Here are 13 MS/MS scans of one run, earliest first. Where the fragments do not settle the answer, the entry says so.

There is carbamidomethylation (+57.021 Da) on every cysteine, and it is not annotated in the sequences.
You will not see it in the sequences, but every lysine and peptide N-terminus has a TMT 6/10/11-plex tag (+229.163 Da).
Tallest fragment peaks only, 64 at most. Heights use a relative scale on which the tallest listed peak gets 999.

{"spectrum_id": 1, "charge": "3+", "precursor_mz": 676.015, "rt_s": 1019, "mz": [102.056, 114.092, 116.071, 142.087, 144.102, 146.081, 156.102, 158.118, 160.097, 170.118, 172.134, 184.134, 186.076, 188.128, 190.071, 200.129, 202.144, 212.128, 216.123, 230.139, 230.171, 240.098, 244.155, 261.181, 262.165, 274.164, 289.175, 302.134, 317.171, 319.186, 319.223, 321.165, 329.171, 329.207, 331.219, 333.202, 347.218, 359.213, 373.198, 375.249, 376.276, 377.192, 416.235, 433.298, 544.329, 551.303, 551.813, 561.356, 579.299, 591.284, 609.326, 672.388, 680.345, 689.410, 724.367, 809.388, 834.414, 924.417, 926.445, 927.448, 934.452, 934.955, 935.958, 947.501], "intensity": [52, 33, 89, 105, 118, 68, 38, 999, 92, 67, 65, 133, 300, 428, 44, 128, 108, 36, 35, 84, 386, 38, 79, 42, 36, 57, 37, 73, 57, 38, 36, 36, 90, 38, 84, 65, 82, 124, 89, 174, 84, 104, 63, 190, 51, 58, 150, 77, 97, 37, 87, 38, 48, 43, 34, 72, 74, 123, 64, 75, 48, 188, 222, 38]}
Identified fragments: {"376.276": "y1 +K", "433.298": "y2 +G", "561.356": "y3 +Q", "689.410": "y4 +Q", "551.813": "y7^2 +REQ", "609.326": "y8^2 +D", "724.367": "y10^2 +TE", "834.414": "y12^2 +GY", "359.213": "b1 +E", "416.235": "b2 +G", "579.299": "b3 +Y", "680.345": "b4 +T", "809.388": "b5 +E", "924.417": "b6 +D", "544.329": "y3-17", "672.388": "y4-17", "331.219": "a1", "551.303": "a3", "102.056": "immonium E", "230.171": "cleaved tag"}
Putative IDs:
#1 EGYTEDREQQQGK (prob. 99%)
Backbone bonds with an ion: 10 of 12 | Peptide ends: one end was not made by the enzyme | Residues the ladder does not order: R7-Q9

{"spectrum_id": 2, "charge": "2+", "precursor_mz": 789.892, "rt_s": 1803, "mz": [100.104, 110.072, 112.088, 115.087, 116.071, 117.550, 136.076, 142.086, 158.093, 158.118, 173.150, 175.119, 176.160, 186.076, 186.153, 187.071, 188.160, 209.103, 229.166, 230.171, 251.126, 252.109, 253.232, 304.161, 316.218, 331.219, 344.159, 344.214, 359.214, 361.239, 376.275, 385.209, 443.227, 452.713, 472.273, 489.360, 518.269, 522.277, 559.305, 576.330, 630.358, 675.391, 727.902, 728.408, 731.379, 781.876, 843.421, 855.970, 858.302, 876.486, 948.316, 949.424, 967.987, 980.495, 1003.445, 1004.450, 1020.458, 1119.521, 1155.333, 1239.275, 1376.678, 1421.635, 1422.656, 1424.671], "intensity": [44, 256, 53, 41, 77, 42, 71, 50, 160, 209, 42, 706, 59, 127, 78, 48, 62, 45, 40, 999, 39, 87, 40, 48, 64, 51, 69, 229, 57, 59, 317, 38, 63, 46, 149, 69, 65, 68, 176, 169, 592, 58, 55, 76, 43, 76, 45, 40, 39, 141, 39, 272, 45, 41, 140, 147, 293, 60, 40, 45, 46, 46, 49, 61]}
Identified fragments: {"175.119": "y1 +R", "304.161": "y2 +E", "630.358": "y6", "344.214": "b1 +N", "472.273": "b2 +Q", "559.305": "b3 +S", "949.424": "b6 +W(+31.99)GD", "1020.458": "b7 +A", "1119.521": "b8 +V", "158.093": "y1-17", "344.159": "y3-17", "443.227": "y4-17", "316.218": "a1", "385.209": "int DAVV", "112.088": "immonium R-17", "230.171": "cleaved tag"}
Putative IDs:
#1 NQSW(+31.99)GDAVVGER (prob. 85%)
#2 something else (prob. 15%)
Backbone bonds with an ion: 8 of 11 | Residues the ladder does not order: W4-D6, V9-G10

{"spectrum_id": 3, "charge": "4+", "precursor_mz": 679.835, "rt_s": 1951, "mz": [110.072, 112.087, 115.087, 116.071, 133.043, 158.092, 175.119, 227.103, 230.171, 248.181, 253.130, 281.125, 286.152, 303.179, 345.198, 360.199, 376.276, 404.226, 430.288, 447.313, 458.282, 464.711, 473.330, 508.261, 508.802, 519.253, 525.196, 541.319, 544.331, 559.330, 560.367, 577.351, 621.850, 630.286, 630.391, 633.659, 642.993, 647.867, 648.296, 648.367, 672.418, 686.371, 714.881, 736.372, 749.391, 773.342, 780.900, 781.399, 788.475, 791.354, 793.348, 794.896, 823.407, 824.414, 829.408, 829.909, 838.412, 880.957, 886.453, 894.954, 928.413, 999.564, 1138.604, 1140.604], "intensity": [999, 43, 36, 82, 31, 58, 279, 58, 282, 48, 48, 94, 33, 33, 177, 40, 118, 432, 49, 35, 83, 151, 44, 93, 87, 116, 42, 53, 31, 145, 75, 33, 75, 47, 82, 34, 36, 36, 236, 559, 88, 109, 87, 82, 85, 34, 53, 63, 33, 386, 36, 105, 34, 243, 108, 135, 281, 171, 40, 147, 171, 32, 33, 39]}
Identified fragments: {"175.119": "y1 +R", "303.179": "y2 +Q", "404.226": "y3 +T", "519.253": "y4 +D", "648.296": "y5 +E", "791.354": "y6 +E(+14.02)", "928.413": "y7 +H", "464.711": "y7^2", "345.198": "b1 +D", "458.282": "b2 +L", "559.330": "b3 +T", "672.418": "b4 +L", "508.802": "b7^2 +STR", "621.850": "b9^2 +PE", "686.371": "b10^2 +E", "714.881": "b11^2 +G", "794.896": "b12^2 +C", "838.412": "b13^2 +S", "894.954": "b14^2 +L", "158.092": "y1-17", "286.152": "y2-17", "630.286": "y5-18", "773.342": "y6-18", "541.319": "b3-18", "999.564": "b7-17", "829.408": "b13-18^2", "430.288": "a2", "227.103": "int PE", "253.130": "int HE(+14.02)-28", "281.125": "int HE(+14.02)", "525.196": "int HE(+14.02)ED", "110.072": "immonium H", "112.087": "immonium R-17", "133.043": "immonium C(cam)", "230.171": "cleaved tag", "829.909": "b13-18^2 isotope"}
Putative IDs:
#1 DLTLSTRPEEGCSLHE(+14.02)EDTQR (prob. 90%)
Backbone bonds with an ion: 17 of 20 | Residues the ladder does not order: S5-R7, P8-E9

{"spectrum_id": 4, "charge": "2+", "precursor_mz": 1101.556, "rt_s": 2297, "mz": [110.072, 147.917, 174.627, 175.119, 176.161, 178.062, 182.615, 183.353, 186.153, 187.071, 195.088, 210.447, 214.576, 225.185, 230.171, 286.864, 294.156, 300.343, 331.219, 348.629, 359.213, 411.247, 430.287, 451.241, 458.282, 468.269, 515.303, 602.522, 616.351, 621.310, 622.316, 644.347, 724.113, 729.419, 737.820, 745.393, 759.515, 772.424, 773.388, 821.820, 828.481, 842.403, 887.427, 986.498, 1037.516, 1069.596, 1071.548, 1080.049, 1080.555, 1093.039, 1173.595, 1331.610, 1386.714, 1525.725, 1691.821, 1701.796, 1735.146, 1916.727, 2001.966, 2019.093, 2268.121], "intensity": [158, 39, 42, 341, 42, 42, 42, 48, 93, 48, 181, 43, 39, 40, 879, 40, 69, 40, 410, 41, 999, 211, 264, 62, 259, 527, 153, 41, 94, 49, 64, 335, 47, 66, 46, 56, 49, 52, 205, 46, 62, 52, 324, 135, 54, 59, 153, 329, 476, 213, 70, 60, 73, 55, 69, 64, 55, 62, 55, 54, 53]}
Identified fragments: {"175.119": "y1 +R", "411.247": "y3 +HV", "468.269": "y4 +G", "359.213": "b1 +E", "458.282": "b2 +V", "515.303": "b3 +G", "644.347": "b4 +E", "773.388": "b5 +E", "887.427": "b6 +N", "986.498": "b7 +V", "1331.610": "b10 +SEE", "451.241": "y4-17", "331.219": "a1", "430.287": "a2", "616.351": "a4", "745.393": "a5", "187.071": "int GE", "195.088": "int GH", "294.156": "int GHV", "110.072": "immonium H", "230.171": "cleaved tag"}
Putative IDs:
#1 EVGEENVSEEVFRGHVR as its M+1 isotope (prob. 90%)
Backbone bonds with an ion: 11 of 16 | Residues the ladder does not order: S8-E10, V11-R13, H15-V16

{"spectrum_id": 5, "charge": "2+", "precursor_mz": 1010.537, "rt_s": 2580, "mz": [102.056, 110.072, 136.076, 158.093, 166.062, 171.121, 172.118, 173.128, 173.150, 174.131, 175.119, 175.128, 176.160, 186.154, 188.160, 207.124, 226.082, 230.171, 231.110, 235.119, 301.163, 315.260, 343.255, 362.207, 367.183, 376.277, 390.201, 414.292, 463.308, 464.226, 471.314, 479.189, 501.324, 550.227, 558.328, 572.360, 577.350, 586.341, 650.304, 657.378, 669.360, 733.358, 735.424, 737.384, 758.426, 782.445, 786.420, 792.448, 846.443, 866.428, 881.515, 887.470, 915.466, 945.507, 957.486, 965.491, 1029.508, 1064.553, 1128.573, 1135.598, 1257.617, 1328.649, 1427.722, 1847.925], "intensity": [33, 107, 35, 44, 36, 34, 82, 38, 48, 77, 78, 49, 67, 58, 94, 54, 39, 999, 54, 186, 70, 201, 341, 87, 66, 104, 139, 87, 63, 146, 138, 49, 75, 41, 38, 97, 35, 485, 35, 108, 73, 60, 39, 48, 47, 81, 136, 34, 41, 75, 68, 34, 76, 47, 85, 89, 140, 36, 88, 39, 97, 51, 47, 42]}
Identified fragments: {"175.119": "y1 +R", "343.255": "b1 +L", "471.314": "b2 +Q", "586.341": "b3 +D", "657.378": "b4 +A", "786.420": "b5 +E", "158.093": "y1-17", "315.260": "a1", "758.426": "a5", "102.056": "immonium E", "230.171": "cleaved tag"}
Putative IDs:
#1 LQDAEIARLM(+15.99)DDLDR as its M+1 isotope (prob. 30%)
#2 something else (prob. 70%)

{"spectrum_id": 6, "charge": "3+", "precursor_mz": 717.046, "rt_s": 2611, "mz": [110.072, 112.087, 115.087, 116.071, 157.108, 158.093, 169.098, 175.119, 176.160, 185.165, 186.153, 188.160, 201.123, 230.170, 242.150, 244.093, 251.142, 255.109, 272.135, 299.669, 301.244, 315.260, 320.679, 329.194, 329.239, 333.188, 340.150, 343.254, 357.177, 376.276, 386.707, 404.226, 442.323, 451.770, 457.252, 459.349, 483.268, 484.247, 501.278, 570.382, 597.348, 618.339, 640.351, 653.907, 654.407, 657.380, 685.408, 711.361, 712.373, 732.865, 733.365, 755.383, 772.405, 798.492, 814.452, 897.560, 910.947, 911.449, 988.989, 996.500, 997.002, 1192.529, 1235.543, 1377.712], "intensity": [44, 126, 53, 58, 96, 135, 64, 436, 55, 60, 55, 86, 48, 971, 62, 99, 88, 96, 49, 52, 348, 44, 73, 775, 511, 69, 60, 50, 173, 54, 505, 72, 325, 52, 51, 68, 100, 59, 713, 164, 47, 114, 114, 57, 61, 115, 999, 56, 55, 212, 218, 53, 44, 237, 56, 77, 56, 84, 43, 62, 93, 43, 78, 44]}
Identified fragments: {"175.119": "y1 +R", "333.188": "y3 +GT", "404.226": "y4 +A", "501.278": "y5 +P", "251.142": "y5^2", "657.380": "y6 +R", "329.194": "y6^2", "772.405": "y7 +D", "386.707": "y7^2", "732.865": "y14^2", "910.947": "y17^2 +LQD", "329.239": "b1 +V", "442.323": "b2 +L", "570.382": "b3 +Q", "685.408": "b4 +D", "798.492": "b5 +L", "897.560": "b6 +V", "1377.712": "b11", "157.108": "y1-18", "158.093": "y1-17", "483.268": "y5-18", "484.247": "y5-17", "640.351": "y6-17", "320.679": "y6-17^2", "755.383": "y7-17", "1235.543": "y12-17", "301.244": "a1", "169.098": "int PA", "242.150": "int LQ", "244.093": "int QD", "272.135": "int DR", "357.177": "int LQD", "112.087": "immonium R-17", "230.170": "cleaved tag", "733.365": "y14^2 isotope", "911.449": "y17^2 isotope"}
Putative IDs:
#1 VLQDLVND(-18.01)GPDDRPAGTR (prob. 45%)
#2 VLQDLVNDGPD(-18.01)DRPAGTR (prob. 45%)
#3 something else (prob. 10%)
The doubt is over which residue is modified.

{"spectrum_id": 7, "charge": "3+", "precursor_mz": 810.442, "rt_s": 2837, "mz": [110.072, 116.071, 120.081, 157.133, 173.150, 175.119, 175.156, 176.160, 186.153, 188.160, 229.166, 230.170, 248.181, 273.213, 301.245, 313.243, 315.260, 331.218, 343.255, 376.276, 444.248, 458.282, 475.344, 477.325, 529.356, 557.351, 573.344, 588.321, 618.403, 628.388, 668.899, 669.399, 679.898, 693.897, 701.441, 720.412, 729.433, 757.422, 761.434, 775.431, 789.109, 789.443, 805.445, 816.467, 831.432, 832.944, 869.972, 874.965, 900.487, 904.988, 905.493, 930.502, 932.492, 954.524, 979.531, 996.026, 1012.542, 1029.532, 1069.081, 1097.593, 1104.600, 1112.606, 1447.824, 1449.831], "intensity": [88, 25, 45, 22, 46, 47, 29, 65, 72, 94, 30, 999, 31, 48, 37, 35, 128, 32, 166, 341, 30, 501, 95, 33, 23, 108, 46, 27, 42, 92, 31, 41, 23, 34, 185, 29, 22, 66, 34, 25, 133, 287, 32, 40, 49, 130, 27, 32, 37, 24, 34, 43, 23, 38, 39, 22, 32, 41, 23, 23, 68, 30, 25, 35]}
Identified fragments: {"376.276": "y1 +K", "475.344": "y2 +V", "618.403": "y3 +E(+14.02)", "343.255": "b1 +I", "458.282": "b2 +D", "557.351": "b3 +V", "628.388": "b4 +A", "900.487": "b6 +EE(+14.02)", "1029.532": "b7 +E", "693.897": "b8^2 +K", "775.431": "b9^2 +Y", "832.944": "b10^2 +D", "701.441": "y4-64", "816.467": "y5-64", "979.531": "y6-64", "315.260": "a1", "529.356": "a3", "789.109": "precursor-64^3", "230.170": "cleaved tag", "789.443": "precursor-64^3 isotope"}
Putative IDs:
#1 IDVAEE(+14.02)EKYDM(+15.99)E(+14.02)VK (prob. 80%)
#2 IDVAE(+14.02)EEKYDM(+15.99)E(+14.02)VK (prob. 5%)
#3 something else (prob. 15%)
The doubt is over which residue is modified.

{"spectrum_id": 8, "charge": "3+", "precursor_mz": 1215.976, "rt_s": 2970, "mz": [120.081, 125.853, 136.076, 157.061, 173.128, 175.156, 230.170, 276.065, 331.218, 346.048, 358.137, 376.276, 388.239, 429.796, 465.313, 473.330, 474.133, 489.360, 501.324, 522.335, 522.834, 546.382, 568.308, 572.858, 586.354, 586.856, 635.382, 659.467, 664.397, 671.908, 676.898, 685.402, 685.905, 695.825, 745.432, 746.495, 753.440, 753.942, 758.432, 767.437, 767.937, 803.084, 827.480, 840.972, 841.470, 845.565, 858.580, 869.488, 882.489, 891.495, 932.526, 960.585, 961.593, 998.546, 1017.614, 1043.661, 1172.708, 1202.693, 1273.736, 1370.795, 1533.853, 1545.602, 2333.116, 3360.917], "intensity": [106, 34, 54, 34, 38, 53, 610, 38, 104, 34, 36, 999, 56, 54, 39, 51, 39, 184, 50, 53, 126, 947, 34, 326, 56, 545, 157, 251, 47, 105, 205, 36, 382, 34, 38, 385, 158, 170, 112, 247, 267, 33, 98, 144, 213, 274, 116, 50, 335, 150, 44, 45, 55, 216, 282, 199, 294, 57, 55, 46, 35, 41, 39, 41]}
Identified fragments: {"376.276": "y1 +K", "489.360": "y2 +I", "546.382": "y3 +G", "659.467": "y4 +I", "746.495": "y5 +S", "845.565": "y6 +V", "960.585": "y7 +D", "1017.614": "y8 +G", "1202.693": "y10 +GQ", "1273.736": "y11 +A", "331.218": "b1 +T", "388.239": "b2 +G", "501.324": "b3 +L", "858.580": "b4 +K", "429.796": "b4^2", "465.313": "b5^2 +A", "1043.661": "b6 +N", "522.335": "b6^2", "1172.708": "b7 +E", "586.856": "b7^2", "635.382": "b8^2 +P", "1370.795": "b9 +T", "685.905": "b9^2", "767.437": "b10^2 +Y", "840.972": "b11^2 +F", "891.495": "b12^2 +T", "998.546": "b14^2 +VD", "676.898": "b9-18^2", "758.432": "b10-18^2", "882.489": "b12-18^2", "473.330": "a3", "276.065": "int DC", "358.137": "int GQGD", "120.081": "immonium F", "136.076": "immonium Y", "230.170": "cleaved tag", "522.834": "b6^2 isotope", "767.937": "b10^2 isotope", "841.470": "b11^2 isotope", "961.593": "y7 isotope"}
Putative IDs:
#1 TGLKANEPTYFTVDCSEAGQGDVSIGIK as its M+1 isotope (prob. 99%)
Backbone bonds with an ion: 23 of 27 | Residues the ladder does not order: V13-D14, C15-E17, G19-Q20

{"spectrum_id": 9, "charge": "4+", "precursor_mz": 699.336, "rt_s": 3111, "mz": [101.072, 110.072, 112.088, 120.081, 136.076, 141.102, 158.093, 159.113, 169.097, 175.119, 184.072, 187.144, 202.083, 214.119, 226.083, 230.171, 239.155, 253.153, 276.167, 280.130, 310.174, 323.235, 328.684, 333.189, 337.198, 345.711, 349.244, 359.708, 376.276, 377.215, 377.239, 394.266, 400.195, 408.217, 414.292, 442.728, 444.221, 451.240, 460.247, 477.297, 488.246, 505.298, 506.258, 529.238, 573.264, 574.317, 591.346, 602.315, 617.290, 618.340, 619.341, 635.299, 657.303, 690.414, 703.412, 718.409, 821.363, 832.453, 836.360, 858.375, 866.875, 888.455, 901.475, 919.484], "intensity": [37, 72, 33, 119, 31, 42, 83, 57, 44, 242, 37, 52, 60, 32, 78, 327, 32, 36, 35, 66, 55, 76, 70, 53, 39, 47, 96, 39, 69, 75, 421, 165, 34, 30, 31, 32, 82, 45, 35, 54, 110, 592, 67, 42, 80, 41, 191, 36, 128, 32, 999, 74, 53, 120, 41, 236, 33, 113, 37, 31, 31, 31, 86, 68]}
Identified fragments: {"175.119": "y1 +R", "276.167": "y2 +T", "377.215": "y3 +T", "506.258": "y4 +E", "635.299": "y5 +E", "573.264": "y20^4", "377.239": "b1 +F", "505.298": "b2 +Q", "619.341": "b3 +N", "718.409": "b4 +V", "832.453": "b5 +N", "919.484": "b6 +S", "158.093": "y1-17", "488.246": "y4-18", "617.290": "y5-18", "602.315": "b3-17", "901.475": "b6-18", "349.244": "a1", "591.346": "a3", "690.414": "a4", "184.072": "int NS-18", "202.083": "int NS", "214.119": "int NV", "101.072": "immonium Q", "112.088": "immonium R-17", "120.081": "immonium F", "230.171": "cleaved tag"}
Putative IDs:
#1 FQNVNSVTLFVQSNQGEEETTR + a calcium ion in place of two protons (+37.947 Da) (site open) (prob. 90%)

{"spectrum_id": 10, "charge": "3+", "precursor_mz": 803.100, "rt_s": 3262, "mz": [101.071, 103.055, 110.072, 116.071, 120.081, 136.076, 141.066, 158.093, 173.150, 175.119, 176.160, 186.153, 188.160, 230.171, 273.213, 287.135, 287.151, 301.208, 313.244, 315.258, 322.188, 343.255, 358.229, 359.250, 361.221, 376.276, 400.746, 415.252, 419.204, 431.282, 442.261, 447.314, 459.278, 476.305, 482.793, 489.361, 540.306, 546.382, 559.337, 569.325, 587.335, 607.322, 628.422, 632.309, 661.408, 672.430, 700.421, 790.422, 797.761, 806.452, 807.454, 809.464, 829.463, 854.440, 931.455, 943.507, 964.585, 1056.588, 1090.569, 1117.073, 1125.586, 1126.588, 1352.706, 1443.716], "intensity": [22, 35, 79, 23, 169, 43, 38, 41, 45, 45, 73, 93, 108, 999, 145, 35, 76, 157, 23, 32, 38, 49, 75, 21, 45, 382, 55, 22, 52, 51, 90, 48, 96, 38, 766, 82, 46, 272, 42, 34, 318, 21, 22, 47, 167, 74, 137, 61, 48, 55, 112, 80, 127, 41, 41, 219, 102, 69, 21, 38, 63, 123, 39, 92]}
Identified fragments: none
Putative IDs: no reliable match

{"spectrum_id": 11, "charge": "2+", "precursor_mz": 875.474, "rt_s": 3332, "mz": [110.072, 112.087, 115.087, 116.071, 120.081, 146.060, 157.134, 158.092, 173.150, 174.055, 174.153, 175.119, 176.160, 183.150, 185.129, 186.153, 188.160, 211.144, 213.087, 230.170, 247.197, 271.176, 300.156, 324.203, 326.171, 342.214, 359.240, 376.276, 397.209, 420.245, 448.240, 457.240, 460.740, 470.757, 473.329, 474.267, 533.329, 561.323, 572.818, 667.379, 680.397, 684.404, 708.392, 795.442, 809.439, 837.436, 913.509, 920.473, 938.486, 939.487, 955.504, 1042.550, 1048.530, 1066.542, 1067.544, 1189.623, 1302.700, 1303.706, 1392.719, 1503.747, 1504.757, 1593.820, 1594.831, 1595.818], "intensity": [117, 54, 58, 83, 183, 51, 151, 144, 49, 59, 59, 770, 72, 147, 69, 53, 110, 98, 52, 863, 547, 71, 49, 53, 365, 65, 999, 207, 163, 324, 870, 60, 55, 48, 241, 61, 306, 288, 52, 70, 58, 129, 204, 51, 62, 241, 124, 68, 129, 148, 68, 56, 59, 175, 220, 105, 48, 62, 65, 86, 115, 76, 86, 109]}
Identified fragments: {"175.119": "y1 +R", "359.240": "y3 +AI", "474.267": "y4 +D", "684.404": "y6 +PL", "913.509": "y8 +TQ", "1042.550": "y9 +E", "1189.623": "y10 +F", "1302.700": "y11 +I", "448.240": "b1 +W(+31.99)", "561.323": "b2 +I", "708.392": "b3 +F", "837.436": "b4 +E", "938.486": "b5 +T", "1066.542": "b6 +Q", "158.092": "y1-17", "271.176": "y2-17", "342.214": "y3-17", "457.240": "y4-17", "667.379": "y6-17", "795.442": "y7-17", "920.473": "b5-18", "1048.530": "b6-18", "420.245": "a1", "533.329": "a2", "680.397": "a3", "809.439": "a4", "157.134": "int AI-28", "183.150": "int PL-28", "185.129": "int AI", "211.144": "int PL", "300.156": "int LDA", "326.171": "int PLD", "397.209": "int PLDA", "112.087": "immonium R-17", "120.081": "immonium F", "230.170": "cleaved tag", "939.487": "b5 isotope", "1067.544": "b6 isotope", "1303.706": "y11 isotope"}
Putative IDs:
#1 W(+31.99)IFETQPLDAIR (prob. 90%)
Backbone bonds with an ion: 9 of 11 | Residues the ladder does not order: P7-L8, A10-I11

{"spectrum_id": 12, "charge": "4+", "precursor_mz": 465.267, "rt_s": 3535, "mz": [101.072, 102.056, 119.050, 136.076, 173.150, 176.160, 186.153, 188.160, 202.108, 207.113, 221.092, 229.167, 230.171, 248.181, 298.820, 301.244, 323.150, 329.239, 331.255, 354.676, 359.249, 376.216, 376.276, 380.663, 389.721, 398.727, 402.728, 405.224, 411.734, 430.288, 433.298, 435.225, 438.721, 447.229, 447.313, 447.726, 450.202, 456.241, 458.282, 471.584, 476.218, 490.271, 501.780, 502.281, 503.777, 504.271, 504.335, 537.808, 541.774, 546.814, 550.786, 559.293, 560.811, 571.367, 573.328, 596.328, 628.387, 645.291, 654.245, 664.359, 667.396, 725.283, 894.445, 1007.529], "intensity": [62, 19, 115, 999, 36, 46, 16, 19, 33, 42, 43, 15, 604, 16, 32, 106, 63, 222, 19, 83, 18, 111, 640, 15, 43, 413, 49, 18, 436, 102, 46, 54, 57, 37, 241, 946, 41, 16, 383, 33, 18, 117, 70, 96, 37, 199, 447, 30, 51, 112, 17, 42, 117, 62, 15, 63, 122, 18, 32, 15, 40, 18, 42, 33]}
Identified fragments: {"376.276": "y1 +K", "447.313": "y2 +A", "504.335": "y3 +G", "667.396": "y4 +Y", "559.293": "y8^2", "329.239": "b1 +V", "458.282": "b2 +E", "571.367": "b3 +L", "628.387": "b4 +G", "894.445": "b6 +ID(+37.95)", "1007.529": "b7 +L", "359.249": "y1-17", "301.244": "a1", "430.288": "a2", "221.092": "int YG", "102.056": "immonium E", "136.076": "immonium Y", "230.171": "cleaved tag"}
Putative IDs:
#1 VELGIDLLAYGAK, carrying a calcium ion in place of two protons (+37.947 Da) at an undetermined site (prob. 90%)

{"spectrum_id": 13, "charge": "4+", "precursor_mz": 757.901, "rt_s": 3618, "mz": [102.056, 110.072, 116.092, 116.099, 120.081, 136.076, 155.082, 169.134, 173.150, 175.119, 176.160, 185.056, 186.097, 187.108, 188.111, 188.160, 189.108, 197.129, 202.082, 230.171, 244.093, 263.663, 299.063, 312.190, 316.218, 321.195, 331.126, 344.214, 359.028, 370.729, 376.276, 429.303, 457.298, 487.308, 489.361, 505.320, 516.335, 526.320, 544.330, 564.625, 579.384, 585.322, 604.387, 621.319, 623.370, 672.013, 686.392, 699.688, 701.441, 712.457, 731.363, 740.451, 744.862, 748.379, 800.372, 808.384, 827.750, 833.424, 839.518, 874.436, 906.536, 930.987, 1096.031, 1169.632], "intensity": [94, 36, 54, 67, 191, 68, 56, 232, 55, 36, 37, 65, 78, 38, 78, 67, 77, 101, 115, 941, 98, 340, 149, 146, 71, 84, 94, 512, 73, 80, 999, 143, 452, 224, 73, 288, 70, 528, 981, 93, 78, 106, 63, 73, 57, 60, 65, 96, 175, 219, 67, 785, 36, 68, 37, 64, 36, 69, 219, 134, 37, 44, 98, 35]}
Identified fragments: {"376.276": "y1 +K", "505.320": "y2 +E", "604.387": "y3 +V", "701.441": "y4 +P", "344.214": "b1 +N", "457.298": "b2 +L", "544.330": "b3 +S", "740.451": "b5 +PV", "839.518": "b6 +V", "1169.632": "b9 +SNE", "487.308": "y2-18", "370.729": "y5-18^2", "808.384": "y12-18^2", "526.320": "b3-18", "623.370": "b4-18", "316.218": "a1", "429.303": "a2", "516.335": "a3", "712.457": "a5", "155.082": "int GP", "169.134": "int PV-28", "187.108": "int VS", "197.129": "int PV", "202.082": "int SN", "244.093": "int NE", "331.126": "int SNE", "102.056": "immonium E", "120.081": "immonium F", "230.171": "cleaved tag"}
Putative IDs:
#1 NLSPVVSNELLEQAFSQFGPVEK with a potassium ion in place of a proton (+37.956 Da) (unlocalised) (prob. 40%)
#2 something else (prob. 60%)

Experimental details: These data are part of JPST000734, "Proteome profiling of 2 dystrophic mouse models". In terms of species, the sample is from Mus musculus. Muscle cryosections lysed in SDS, filter-aided digestion with trypsin, TMT10plex labelling, IPG-IEF pH 3.7-4.9 peptide fractionation; nanoLC C18 with DMSO/formic acid gradient, Q Exactive data-dependent top-5 HCD. Experimental condition: strain: C57BL/6 background; material: tibialis anterior muscle; health: mixed: healthy and Duchenne muscular dystrophy models; time: 80 weeks of age; multiplexed genotypes: wild type, mdx, mdx52 (3 mice each); fraction: IEF fraction 39. The digest was prepared with trypsin. Instrument = Q Exactive; fragmentation = HCD.